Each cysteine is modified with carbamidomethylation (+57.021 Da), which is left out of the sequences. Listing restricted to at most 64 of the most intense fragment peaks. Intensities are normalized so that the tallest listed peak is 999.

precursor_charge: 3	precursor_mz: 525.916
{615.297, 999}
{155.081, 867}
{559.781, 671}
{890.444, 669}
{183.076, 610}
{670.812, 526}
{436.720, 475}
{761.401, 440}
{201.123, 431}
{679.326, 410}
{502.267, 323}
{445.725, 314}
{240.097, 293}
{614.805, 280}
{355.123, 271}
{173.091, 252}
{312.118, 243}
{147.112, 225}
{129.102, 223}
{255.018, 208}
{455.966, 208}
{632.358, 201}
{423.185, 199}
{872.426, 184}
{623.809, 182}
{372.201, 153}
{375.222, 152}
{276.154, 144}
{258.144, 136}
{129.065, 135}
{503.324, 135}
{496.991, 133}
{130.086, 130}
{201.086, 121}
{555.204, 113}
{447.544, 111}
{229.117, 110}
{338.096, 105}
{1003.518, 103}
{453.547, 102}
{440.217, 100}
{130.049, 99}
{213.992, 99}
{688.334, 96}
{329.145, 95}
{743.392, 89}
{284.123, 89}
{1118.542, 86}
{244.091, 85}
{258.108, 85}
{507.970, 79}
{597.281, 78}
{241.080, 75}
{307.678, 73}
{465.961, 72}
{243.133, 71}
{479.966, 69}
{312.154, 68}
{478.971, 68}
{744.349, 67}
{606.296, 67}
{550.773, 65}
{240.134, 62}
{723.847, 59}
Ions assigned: {"129.102": "y1-H2O", "130.086": "y1-NH3", "147.112": "y1", "173.091": "a2", "183.076": "b2-H2O", "201.086": "b2", "201.123": "internal DI-CO", "229.117": "internal DI", "240.097": "internal EQ-H2O", "243.133": "internal IE", "244.091": "internal QD", "258.108": "internal EQ", "258.144": "y2-H2O", "276.154": "y2", "307.678": "y5-H2O^2", "312.118": "b3-H2O", "329.145": "internal AEQ", "372.201": "y6-H2O^2", "375.222": "y3", "436.720": "y7-H2O^2", "445.725": "y7^2", "502.267": "y8^2", "550.773": "y9-H2O^2", "555.204": "b5-H2O", "559.781": "y9^2", "614.805": "y10-H2O^2", "615.297": "y10-NH3^2", "623.809": "y10^2", "632.358": "y5", "679.326": "y11-H2O^2", "688.334": "y11^2", "723.847": "y12^2", "743.392": "y6-H2O", "761.401": "y6", "872.426": "y7-H2O", "890.444": "y7", "1003.518": "y8"}
Match: EAEQDIEEEKVEK, near certain
Share of listed intensity explained: 69%; Cleavages seen: 11 of 12; Precursor neutral mass: 1574.726 Da; Residues the ladder does not order: E9-K10

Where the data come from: Taxon: Homo sapiens. Acquired with HCD fragmentation.